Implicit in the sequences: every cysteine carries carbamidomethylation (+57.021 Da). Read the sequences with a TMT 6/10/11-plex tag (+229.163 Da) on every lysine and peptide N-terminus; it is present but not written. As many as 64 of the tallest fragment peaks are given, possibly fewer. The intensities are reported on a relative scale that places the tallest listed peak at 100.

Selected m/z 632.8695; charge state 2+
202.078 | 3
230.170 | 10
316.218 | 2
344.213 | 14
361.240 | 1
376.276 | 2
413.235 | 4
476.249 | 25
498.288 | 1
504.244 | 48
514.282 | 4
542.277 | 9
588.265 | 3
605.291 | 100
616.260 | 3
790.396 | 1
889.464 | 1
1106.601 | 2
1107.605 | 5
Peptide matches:
1. CEGTIVK: good, 90%
Elemental formula: C49[13C]8H99N11[15N]2O16S
Mass error: -1.4 ppm
Matched intensity: 6%
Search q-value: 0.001
Residues the ladder does not order: C1-I5
Annotated peaks: 376.276 [y1]; 790.396 [b5]; 889.464 [b6]; 230.170 [whole tag]

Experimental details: Source organism: Chryseobacterium sp. P567. Cells lysed in 8 M urea/1% SDS with sonication, BCA quantified, reduced, alkylated, digested; peptides TMT-labelled, pooled, fractionated by high-pH C18 UPLC; fractions analysed on Orbitrap Exploris 480. Enzyme: trypsin. Instrument used: Orbitrap Exploris 480. Fragmentation used: HCD.